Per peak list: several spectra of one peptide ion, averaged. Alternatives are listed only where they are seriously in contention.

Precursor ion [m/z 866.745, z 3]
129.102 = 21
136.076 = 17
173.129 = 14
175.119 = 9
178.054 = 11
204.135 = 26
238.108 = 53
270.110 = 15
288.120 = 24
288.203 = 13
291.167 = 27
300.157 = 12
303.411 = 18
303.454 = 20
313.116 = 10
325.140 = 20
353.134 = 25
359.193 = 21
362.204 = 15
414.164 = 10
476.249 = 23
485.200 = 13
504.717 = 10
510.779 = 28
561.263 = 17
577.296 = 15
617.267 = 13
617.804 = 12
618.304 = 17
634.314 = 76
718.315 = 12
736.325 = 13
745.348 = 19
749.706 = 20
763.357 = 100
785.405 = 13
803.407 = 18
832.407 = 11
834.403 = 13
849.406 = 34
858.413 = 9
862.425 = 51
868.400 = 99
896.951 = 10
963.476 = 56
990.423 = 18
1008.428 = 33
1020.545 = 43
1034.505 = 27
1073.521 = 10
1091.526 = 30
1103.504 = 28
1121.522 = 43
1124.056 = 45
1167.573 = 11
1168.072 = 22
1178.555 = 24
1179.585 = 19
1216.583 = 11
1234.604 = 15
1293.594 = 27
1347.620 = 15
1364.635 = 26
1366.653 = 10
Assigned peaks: 204.135 = y2 +GK | 291.167 = y3 +S | 362.204 = y4 +A | 476.249 = y5 +N | 577.296 = y6 +T | 634.314 = y7 +G | 763.357 = y8 +E | 862.425 = y9 +V | 963.476 = y10 +T | 1034.505 = y11 +A | 1091.526 = y12 +G | 1178.555 = y13 +S | 1293.594 = y14 +D | 1364.635 = y15 +A | 288.120 = b3 +ATD | 736.325 = b7 | 1008.428 = b11 | 1121.522 = b12 +L | 1234.604 = b13 +I | 129.102 = y1-H2O | 745.348 = y8-H2O | 1073.521 = y12-H2O | 1347.620 = y15-NH3 | 270.110 = b3-H2O | 617.267 = b6-H2O | 718.315 = b7-H2O | 990.423 = b11-H2O | 1103.504 = b12-H2O | 1216.583 = b13-H2O | 300.157 = IAD internal
Possible sequences:
- ATDVTM[Oxidation]TSGGALIADSGATVEGTNASGK | 0.99
Modifications: oxidation on M6; Calculated monoisotopic mass: 2597.2127 Da; Share of listed intensity explained: 54%; Bond coverage: 18 of 27; Residues the ladder does not order: A1-D3, V4-T7, S8-A11, G27-K28

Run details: Species: Escherichia coli. Fragmentation: HCD.